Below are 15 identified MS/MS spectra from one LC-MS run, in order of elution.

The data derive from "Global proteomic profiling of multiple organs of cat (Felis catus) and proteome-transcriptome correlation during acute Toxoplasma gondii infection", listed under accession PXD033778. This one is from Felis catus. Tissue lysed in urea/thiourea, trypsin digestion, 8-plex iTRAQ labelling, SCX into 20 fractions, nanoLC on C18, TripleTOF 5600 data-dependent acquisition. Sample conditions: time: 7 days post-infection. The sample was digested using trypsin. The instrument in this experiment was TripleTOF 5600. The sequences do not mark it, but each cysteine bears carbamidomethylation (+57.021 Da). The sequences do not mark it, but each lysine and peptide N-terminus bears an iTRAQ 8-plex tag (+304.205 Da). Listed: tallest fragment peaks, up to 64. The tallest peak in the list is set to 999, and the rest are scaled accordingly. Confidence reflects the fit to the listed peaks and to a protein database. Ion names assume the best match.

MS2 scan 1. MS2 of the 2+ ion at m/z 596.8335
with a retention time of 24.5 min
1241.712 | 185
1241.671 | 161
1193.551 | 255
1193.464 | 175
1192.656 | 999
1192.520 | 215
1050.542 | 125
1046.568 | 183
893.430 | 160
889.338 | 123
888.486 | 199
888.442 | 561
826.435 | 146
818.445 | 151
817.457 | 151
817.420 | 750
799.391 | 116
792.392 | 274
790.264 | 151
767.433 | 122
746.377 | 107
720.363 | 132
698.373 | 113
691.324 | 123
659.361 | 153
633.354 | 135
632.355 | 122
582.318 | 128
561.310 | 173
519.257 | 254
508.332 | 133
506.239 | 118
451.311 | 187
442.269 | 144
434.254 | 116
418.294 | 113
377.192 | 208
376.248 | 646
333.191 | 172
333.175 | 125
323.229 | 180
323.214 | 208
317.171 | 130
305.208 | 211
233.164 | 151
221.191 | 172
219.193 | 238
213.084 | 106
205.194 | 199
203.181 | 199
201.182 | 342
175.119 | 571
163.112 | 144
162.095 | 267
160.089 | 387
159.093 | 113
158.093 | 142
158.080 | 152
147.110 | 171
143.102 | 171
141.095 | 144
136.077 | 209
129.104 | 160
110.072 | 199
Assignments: y1 +R (175.119) | y3 +AM (377.192) | y4 +E (506.239) | y6 +TL (720.363) | y7 +P (817.420) | b1 +A (376.248) | y1-NH3 (158.093) | parent (1192.656)
Proposed peptide: APTLEAMR (confidence 99%)

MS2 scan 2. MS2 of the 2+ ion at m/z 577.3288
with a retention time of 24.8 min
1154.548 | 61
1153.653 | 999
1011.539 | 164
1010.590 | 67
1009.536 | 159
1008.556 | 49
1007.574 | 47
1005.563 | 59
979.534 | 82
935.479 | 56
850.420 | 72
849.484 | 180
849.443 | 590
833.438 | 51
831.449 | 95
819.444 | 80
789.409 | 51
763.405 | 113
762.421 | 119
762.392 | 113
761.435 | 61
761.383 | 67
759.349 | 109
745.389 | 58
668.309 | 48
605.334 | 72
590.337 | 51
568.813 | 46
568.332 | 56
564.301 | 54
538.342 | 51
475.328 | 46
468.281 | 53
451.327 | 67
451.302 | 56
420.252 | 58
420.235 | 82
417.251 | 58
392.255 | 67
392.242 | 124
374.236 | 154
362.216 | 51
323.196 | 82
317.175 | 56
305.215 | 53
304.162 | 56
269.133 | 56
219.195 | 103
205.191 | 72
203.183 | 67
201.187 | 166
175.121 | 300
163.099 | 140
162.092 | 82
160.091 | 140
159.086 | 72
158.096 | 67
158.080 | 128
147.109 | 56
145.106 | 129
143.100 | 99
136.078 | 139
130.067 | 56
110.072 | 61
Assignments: y1 +R (175.121) | y2 +E (304.162) | y3 +L (417.251) | y6 +PTF (762.421) | b1 +S (392.242) | b3 +PT (590.337) | b6 +FLE (979.534) | y6-NH3 (745.389) | parent-H2O 2+ (568.332) | parent-NH3 2+ (568.813) | parent (1153.653) | tag ion (305.215)
Proposed peptide: SPTFLER (confidence 90%)

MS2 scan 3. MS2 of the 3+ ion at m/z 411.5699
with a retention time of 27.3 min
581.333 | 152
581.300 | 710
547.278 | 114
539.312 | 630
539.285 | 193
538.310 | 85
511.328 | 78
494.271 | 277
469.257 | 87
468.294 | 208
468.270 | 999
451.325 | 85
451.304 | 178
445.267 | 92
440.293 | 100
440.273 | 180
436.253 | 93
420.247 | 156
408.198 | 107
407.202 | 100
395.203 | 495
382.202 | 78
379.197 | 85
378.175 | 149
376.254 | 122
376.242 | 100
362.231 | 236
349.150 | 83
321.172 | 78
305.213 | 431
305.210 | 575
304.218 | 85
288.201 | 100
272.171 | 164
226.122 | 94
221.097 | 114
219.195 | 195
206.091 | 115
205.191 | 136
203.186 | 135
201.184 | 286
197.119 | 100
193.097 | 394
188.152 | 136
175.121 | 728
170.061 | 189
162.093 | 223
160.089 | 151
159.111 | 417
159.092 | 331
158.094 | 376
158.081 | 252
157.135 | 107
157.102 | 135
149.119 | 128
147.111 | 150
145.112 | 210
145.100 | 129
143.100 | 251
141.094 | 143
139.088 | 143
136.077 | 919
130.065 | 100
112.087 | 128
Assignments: y1 +R (175.121) | y3 +GY (395.203) | y4 +V (494.271) | y5 +S (581.300) | b1 +Y (468.270) | b2 +A (539.312) | y1-NH3 (158.094) | y3-NH3 (378.175) | a1 (440.273) | Imm-R-NH3 (112.087) | Imm-Y (136.077) | tag ion (305.213)
Proposed peptide: YALSVGYR (confidence 90%)

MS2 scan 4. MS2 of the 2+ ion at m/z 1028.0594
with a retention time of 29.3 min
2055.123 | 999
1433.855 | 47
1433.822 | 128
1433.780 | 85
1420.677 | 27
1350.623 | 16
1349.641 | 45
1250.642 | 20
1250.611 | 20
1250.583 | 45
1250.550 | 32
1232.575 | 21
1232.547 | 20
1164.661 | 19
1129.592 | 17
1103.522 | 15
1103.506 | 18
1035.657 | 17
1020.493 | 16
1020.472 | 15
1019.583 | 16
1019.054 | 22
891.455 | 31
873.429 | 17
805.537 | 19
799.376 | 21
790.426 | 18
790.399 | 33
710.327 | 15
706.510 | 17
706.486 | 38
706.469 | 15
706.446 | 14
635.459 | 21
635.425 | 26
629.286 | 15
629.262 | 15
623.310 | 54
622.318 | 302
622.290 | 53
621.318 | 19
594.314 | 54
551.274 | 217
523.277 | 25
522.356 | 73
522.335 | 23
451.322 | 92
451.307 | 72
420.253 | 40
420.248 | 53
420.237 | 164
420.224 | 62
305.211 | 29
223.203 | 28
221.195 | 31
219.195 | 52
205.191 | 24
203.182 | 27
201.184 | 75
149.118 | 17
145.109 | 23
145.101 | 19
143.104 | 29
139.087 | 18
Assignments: y1 +K (451.322) | y2 +A (522.356) | y3 +L (635.425) | y4 +A (706.469) | y5 +V (805.537) | y8 +ETE (1164.661) | y11 +PAT (1433.822) | b1 +D (420.237) | b2 +M (551.274) | b3 +A (622.318) | b5 +PA (790.399) | b6 +T (891.455) | b7 +E (1020.493) | b9 +TE (1250.583) | b10 +V (1349.641) | b11 +A (1420.677) | b6-H2O (873.429) | b8-H2O (1103.522) | b9-H2O (1232.575) | a2 (523.277) | a3 (594.314) | parent-H2O 2+ (1019.054) | parent (2055.123) | tag ion (305.211)
Proposed peptide: DMAPATETEVALAK (confidence 99%)

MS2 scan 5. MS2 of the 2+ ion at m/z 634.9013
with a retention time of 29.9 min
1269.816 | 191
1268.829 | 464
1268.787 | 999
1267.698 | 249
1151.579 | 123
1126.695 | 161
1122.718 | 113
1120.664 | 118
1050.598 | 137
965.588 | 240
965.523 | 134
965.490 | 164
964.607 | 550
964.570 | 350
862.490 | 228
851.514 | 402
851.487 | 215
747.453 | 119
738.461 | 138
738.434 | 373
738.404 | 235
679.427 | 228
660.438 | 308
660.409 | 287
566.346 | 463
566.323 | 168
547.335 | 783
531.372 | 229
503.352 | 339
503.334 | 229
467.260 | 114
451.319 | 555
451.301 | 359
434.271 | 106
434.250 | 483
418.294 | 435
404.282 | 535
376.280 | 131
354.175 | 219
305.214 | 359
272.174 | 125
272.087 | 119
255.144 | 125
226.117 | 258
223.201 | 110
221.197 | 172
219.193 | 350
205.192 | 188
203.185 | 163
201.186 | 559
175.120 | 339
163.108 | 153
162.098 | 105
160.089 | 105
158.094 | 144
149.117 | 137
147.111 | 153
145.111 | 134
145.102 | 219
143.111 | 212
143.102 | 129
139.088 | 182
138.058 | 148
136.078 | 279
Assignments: y1 +R (175.120) | y2 +P (272.174) | y6 (738.434) | y7 +L (851.514) | b1 +I (418.294) | y1-NH3 (158.094) | y2-NH3 (255.144) | tag ion (305.214)
Proposed peptide: ILPQQLPR (confidence 90%)

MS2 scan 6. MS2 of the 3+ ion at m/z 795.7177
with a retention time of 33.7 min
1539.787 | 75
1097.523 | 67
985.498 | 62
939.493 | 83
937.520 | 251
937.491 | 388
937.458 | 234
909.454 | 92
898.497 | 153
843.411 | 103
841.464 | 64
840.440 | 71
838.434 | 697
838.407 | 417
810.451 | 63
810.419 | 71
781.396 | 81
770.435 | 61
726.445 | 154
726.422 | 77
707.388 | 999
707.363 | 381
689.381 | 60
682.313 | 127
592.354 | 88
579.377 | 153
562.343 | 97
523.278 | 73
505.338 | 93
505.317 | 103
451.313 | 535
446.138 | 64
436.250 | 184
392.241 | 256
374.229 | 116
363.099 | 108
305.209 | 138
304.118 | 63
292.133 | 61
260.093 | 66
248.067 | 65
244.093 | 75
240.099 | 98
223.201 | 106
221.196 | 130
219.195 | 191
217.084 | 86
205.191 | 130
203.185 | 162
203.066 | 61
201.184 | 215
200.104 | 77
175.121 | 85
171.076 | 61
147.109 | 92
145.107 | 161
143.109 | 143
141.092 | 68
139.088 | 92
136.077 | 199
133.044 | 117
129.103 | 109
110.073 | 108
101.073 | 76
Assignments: y1 +K (451.313) | y2 +Q (579.377) | y3 +F (726.445) | y4 +D (841.464) | y5 +G (898.497) | b1 +S (392.241) | b2 +L (505.338) | b3 +S (592.354) | b4 +D (707.388) | b5 +M (838.434) | b6 +V (937.491) | b7 +C (1097.523) | y2-NH3 (562.343) | b4-H2O (689.381) | Imm-C(cam) (133.044) | tag ion (305.209)
Proposed peptide: SLSDMVCSDTSGDFQK (confidence 99%)

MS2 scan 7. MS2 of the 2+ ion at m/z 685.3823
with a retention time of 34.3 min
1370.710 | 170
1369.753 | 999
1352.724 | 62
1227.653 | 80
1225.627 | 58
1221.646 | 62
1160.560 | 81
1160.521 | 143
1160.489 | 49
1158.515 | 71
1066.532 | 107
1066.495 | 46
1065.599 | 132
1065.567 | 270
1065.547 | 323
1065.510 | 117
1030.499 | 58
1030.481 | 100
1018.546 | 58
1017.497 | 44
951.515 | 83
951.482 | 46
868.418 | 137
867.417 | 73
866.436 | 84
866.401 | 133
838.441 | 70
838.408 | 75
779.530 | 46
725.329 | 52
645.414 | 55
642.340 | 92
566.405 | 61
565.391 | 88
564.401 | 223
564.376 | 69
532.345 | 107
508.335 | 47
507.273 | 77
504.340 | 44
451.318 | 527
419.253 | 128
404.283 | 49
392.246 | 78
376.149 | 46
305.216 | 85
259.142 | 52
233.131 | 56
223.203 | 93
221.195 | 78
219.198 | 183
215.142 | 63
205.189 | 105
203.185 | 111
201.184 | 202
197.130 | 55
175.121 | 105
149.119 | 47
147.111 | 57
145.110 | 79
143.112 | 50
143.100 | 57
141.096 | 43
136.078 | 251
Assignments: y1 +R (175.121) | y6 (725.329) | y7 +I (838.408) | y8 +L (951.515) | b1 +N (419.253) | b2 +L (532.345) | b3 +I (645.414) | y2-NH3 (259.142) | a2 (504.340) | parent (1369.753)
Proposed peptide: NLINMGFTR (confidence 90%)

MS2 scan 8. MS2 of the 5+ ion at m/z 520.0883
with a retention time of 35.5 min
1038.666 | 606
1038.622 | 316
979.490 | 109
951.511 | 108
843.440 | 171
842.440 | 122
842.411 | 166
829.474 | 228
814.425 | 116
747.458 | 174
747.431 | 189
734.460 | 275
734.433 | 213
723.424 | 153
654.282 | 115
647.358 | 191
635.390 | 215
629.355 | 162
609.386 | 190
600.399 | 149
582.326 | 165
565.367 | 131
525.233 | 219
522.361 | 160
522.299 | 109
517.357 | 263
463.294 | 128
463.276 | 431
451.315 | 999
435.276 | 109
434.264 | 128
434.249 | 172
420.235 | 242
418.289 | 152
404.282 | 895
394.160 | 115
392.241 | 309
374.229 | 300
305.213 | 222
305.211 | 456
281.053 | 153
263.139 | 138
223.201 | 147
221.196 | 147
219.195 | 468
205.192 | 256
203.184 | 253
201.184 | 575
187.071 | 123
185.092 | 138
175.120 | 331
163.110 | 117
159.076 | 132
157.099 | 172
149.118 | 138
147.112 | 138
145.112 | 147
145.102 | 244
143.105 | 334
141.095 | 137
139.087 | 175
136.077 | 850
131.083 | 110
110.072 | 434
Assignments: y1 +K (451.315) | y2 +N (565.367) | y4 +SA (723.424) | b1 +S (392.241) | b2 +A (463.276) | b4 +PS (647.358) | b4-H2O (629.355) | b6-H2O (829.474) | a2 (435.276) | tag ion (305.211)
Proposed peptide: SAPSVTLFPPSNEELSANK (confidence 90%)

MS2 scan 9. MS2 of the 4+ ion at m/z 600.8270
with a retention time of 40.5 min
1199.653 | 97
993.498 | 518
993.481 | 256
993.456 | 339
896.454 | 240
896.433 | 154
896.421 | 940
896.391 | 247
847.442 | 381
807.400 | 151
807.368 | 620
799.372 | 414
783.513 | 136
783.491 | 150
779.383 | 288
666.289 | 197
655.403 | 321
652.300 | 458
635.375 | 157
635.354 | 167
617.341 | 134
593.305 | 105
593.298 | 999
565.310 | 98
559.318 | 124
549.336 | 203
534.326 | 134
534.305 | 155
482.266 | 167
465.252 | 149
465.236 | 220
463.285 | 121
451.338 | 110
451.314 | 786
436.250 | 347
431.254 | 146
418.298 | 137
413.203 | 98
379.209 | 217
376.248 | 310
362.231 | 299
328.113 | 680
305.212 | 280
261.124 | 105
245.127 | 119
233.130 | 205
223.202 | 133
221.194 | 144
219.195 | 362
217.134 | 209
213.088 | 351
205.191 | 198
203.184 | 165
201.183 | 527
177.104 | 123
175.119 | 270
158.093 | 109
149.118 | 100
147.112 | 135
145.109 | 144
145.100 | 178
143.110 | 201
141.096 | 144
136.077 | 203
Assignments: y1 +K (451.314) | y3 +GF (655.403) | b1 +A (376.248) | b2 +S (463.285) | b3 +A (534.326) | b4 +T (635.375) | b6 +PD (847.442) | Imm-Y (136.077) | tag ion (305.212)
Proposed peptide: ASATPDVPYPDDLVGFK (confidence 90%)

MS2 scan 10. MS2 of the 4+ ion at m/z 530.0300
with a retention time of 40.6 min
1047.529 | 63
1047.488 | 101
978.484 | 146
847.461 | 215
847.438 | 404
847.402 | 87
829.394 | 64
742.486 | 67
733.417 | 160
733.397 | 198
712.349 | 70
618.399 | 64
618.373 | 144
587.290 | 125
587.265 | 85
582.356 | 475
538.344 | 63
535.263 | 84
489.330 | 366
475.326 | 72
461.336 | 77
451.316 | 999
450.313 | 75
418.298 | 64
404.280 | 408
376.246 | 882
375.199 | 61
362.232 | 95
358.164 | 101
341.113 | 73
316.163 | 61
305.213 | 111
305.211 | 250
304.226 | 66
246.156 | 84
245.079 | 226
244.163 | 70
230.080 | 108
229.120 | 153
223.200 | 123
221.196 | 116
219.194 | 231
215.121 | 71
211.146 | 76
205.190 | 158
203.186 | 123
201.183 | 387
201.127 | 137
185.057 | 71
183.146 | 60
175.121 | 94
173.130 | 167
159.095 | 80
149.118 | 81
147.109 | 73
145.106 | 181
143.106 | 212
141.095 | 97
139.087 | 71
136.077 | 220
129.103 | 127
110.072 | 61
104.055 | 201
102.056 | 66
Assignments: y1 +K (451.316) | y2 +M (582.356) | b1 +A (376.246) | b2 +L (489.330) | b3 +E (618.373) | b4 +D (733.397) | b5 +N (847.438) | b6 +M (978.484) | b7-H2O (1047.488) | a2 (461.336) | tag ion (305.211)
Proposed peptide: ALEDNMSLDEIMK (confidence 99%)

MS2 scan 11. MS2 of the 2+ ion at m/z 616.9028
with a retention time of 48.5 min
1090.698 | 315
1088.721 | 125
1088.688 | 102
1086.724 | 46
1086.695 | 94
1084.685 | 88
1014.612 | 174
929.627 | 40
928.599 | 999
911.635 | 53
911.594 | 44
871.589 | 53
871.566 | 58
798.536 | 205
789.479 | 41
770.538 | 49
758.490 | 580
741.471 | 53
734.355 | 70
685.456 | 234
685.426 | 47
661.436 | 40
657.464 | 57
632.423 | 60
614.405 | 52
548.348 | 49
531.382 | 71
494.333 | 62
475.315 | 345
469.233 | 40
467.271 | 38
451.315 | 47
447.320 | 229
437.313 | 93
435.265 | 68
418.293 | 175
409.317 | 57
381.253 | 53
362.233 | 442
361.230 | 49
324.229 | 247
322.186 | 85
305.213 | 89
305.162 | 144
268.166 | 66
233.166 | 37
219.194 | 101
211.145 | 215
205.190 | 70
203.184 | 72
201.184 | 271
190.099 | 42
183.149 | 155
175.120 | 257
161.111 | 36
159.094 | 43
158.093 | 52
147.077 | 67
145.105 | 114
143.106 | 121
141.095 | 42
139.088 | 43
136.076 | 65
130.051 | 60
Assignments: y1 +R (175.120) | y2 +F (322.186) | y3 +I (435.265) | y4 +L (548.348) | y5 +L (661.436) | y6 +P (758.490) | y7 +L (871.566) | b1 +G (362.233) | b2 +L (475.315) | b4 +PL (685.456) | b5 +L (798.536) | b6 +I (911.635) | y1-NH3 (158.093) | y2-NH3 (305.162) | y6-NH3 (741.471) | a2 (447.320) | a5 (770.538) | internal LPL (324.229) | internal LPLL (437.313) | tag ion (305.213)
Proposed peptide: GLPLLIFR (confidence 99%)

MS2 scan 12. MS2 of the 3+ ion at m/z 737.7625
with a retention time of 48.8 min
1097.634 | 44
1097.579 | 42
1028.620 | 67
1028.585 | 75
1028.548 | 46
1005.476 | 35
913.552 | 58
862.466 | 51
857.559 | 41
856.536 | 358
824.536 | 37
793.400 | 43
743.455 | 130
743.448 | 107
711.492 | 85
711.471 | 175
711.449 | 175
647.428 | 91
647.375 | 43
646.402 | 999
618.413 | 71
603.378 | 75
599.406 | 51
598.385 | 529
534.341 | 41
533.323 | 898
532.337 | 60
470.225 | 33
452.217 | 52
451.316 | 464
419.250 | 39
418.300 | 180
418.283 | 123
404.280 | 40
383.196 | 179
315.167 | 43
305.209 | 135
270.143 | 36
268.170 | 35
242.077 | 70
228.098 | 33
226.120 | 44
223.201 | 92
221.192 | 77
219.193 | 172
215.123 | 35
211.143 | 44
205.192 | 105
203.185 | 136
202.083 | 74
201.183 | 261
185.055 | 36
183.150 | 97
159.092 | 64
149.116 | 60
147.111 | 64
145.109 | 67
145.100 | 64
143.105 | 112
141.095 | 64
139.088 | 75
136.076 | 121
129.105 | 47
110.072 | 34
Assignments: y1 +K (451.316) | y2 +F (598.385) | y3 +L (711.471) | y4 +L (824.536) | b1 +L (418.300) | b2 +D (533.323) | b3 +L (646.402) | b4 +P (743.455) | b5 +I (856.536) | b6 +G (913.552) | b7 +D (1028.585) | b8-H2O (1097.634) | a3 (618.413) | internal LP-CO (183.150) | internal SN (202.083) | internal LP (211.143) | internal PIGDS (470.225) | tag ion (305.209)
Proposed peptide: LDLPIGDSASNLLFK (confidence 99%)

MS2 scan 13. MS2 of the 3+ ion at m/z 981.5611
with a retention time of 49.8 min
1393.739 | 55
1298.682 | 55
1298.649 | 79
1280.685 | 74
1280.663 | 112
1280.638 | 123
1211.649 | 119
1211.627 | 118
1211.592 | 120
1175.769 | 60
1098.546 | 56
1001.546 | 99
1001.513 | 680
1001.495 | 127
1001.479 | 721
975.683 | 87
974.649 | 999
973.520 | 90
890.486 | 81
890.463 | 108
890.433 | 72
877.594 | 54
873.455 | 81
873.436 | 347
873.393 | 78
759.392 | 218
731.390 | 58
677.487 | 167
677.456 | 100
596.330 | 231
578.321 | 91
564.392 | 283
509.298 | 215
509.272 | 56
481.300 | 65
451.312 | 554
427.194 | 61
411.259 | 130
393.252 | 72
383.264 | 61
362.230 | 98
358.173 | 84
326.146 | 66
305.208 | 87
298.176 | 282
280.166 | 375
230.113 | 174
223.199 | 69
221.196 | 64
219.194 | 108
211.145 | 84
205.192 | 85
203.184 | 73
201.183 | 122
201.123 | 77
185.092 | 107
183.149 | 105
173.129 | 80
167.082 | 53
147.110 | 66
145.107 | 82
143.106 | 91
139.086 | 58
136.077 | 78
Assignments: y1 +K (451.312) | y2 +L (564.392) | y3 +L (677.487) | y5 +SI (877.594) | y6 +P (974.649) | b1 +G (362.230) | b2 +F (509.298) | b3 +S (596.330) | b4 +Y (759.392) | b5 +N (873.436) | b6 +Q (1001.495) | b7 +P (1098.546) | b8 +L (1211.627) | b9 +S (1298.649) | b3-H2O (578.321) | b9-H2O (1280.663) | b10-H2O (1393.739) | a2 (481.300) | internal PS-H2O (167.082) | internal PS (185.092) | internal LS (201.123) | internal TQ (230.113) | internal PLS-H2O (280.166) | internal PLS (298.176) | internal PLSI (411.259) | Imm-Y (136.077) | tag ion (305.208)
Proposed peptide: GFSYNQPLSITQQSLPSILLK (confidence 99%)

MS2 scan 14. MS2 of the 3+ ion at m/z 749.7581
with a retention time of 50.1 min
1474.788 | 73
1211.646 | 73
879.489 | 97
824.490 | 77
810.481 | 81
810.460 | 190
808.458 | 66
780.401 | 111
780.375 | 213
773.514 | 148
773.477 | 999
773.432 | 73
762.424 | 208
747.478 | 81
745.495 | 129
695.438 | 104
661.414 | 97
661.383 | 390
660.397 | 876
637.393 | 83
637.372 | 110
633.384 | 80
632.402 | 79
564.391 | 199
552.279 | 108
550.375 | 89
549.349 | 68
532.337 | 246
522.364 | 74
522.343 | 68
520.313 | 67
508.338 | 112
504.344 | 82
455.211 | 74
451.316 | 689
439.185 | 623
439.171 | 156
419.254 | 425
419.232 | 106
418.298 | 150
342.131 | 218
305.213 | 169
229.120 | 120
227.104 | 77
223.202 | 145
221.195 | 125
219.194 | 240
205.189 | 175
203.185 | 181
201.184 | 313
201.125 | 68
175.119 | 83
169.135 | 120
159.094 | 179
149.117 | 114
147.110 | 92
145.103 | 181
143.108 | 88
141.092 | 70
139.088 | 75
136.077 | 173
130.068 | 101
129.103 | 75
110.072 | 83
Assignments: y1 +K (451.316) | y2 +L (564.391) | y3 +M (695.438) | y4 +D (810.460) | y10 (1474.788) | b1 +N (419.254) | b2 +L (532.337) | b3 +Q (660.397) | b4 +I (773.477) | b8 (1211.646) | a2 (504.344) | a3 (632.402) | internal PEDL (455.211) | tag ion (305.213)
Proposed peptide: NLQIPPEDLIDMLK (confidence 90%)

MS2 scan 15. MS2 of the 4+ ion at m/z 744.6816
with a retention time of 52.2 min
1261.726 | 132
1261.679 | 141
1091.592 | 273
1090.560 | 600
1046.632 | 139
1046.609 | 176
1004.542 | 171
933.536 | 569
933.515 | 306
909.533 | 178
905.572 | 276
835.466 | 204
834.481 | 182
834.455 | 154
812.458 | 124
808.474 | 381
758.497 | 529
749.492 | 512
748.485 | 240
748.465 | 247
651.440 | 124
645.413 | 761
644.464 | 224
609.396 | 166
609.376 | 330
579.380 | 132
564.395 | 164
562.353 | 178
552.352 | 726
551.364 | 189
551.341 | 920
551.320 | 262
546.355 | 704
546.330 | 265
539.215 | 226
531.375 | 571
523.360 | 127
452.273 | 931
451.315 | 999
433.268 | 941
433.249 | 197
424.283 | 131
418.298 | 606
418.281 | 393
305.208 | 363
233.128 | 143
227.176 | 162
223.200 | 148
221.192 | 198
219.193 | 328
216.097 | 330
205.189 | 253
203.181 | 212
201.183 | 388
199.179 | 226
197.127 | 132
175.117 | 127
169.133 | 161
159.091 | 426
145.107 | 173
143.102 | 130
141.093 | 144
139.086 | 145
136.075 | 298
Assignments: y1 +K (451.315) | y2 +Q (579.380) | y4 +TQ (808.474) | y5 +T (909.533) | b1 +I (418.298) | b2 +I (531.375) | b3 +L (644.464) | b5 +GG (758.497) | b6 +F (905.572) | y2-NH3 (562.353) | Imm-Y (136.075)
Proposed peptide: IILGGFSQGGALSLYTALTTQQK (confidence 90%)